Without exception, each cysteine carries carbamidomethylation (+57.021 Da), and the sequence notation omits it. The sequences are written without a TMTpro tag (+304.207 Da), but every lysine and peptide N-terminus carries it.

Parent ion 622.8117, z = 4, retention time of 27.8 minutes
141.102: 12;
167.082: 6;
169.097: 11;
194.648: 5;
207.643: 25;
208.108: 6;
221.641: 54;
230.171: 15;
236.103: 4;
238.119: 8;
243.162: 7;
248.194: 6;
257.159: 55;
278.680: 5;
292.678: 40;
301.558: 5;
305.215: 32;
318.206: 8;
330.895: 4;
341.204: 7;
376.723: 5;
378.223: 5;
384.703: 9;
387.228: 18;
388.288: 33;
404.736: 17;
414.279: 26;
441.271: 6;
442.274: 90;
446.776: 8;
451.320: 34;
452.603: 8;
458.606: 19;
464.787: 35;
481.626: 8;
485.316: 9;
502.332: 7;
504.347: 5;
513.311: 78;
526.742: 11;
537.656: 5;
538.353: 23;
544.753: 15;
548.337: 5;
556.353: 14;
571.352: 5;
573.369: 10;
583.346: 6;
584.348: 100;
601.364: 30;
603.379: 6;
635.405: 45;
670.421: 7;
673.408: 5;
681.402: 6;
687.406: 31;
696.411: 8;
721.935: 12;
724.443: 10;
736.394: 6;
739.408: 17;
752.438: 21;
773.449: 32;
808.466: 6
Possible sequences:
1) HAAPAPS(+79.97)AKS(+79.97)S(+79.97)PSK [0.95]
PTMs: phosphorylation on S7, phosphorylation on S10 and phosphorylation on S11
Formula: C81[13C]21H172N21[15N]6O37P3
Error: +1.2 ppm
Matched intensity: 58%
Protein: Dihydropyrimidinase-related protein 1 (Crmp1, P97427)
Position in protein: 512-525
Taxon: Mus musculus
Precursor neutral mass: 2487.218 Da
Residues whose order the peaks leave open: P6-S11
Ions assigned: 451.320 y1 +K | 538.353 y2 +S | 635.405 y3 +P | 318.206 y3++ | 442.274 b1 +H | 221.641 b1++ | 513.311 b2 +A | 257.159 b2++ | 584.348 b3 +A | 292.678 b3++ | 681.402 b4 +P | 341.204 b4++ | 752.438 b5 +A | 376.723 b5++ | 414.279 a1 | 485.316 a2 | 556.353 a3 | 724.443 a5 | 141.102 internal AP-CO | 169.097 internal AP | 504.347 internal AK | 305.215 intact tag

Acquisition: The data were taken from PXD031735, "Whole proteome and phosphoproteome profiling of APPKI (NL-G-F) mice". This one is from Mus musculus. Sample details: material: brain. Digestion protease: trypsin. Tandem mass spectra were obtained on Q Exactive HF by means of HCD fragmentation.